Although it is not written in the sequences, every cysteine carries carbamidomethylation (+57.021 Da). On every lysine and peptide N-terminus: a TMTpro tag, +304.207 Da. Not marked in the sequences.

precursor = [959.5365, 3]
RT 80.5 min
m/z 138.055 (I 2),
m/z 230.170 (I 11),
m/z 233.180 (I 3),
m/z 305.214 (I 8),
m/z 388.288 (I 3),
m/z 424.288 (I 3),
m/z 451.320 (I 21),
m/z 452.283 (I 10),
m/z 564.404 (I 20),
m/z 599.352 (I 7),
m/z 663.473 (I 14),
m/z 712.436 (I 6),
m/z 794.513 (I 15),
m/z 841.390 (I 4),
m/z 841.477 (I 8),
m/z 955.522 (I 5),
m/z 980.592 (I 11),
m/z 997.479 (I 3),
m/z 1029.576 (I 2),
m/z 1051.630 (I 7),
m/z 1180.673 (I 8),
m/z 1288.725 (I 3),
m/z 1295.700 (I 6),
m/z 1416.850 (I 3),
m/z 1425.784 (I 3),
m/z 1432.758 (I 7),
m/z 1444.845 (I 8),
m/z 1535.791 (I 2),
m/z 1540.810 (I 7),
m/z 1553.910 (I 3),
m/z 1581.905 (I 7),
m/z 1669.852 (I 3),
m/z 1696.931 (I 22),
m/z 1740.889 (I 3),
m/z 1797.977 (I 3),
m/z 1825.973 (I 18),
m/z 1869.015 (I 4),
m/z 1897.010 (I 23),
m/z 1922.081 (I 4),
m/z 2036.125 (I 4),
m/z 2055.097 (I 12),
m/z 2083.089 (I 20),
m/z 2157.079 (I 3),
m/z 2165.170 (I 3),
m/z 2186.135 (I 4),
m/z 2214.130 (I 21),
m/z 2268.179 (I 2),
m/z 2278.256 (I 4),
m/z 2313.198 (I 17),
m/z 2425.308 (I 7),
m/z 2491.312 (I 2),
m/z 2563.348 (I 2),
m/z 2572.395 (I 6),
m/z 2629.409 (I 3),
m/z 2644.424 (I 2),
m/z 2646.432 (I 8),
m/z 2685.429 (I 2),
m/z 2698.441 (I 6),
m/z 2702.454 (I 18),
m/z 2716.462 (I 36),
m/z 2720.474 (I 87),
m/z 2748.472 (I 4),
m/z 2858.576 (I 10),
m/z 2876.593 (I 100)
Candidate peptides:
#1 FFLENGKHDEAWMVLK: near certain, 99%
Modifications: only the fixed ones
Precursor mass error: +0.0 ppm
Matched intensity: 65%
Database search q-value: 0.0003
Precursor neutral mass: 2875.588 Da
Order taken from the database: G6-K7
Fragment annotation:
305.214	tag ion
424.288	a1
451.320	y1
452.283	b1
564.404	y2
599.352	b2
663.473	y3
712.436	b3
794.513	y4
841.477	b4
955.522	b5
980.592	y5
1051.630	y6
1180.673	y7
1295.700	y8
1416.850	a7
1432.758	y9
1444.845	b7
1553.910	a8
1581.905	b8
1696.931	b9
1797.977	a10
1825.973	b10
1869.015	a11
1897.010	b11
1922.081	y11
2036.125	y12
2055.097	a12
2083.089	b12
2165.170	y13
2186.135	a13
2214.130	b13
2278.256	y14
2313.198	b14
2425.308	y15
2876.593	precursor

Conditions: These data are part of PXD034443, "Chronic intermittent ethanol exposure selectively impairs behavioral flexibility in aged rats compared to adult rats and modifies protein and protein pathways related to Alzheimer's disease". Species of origin: Rattus norvegicus. Experimental condition: material: hippocampus; time: young adult (8 weeks old at start); tmt mix: ethanol gavage and water gavage rats; fraction: 15. Digestion was done with trypsin. The experiment used Q Exactive HF as its mass spectrometer.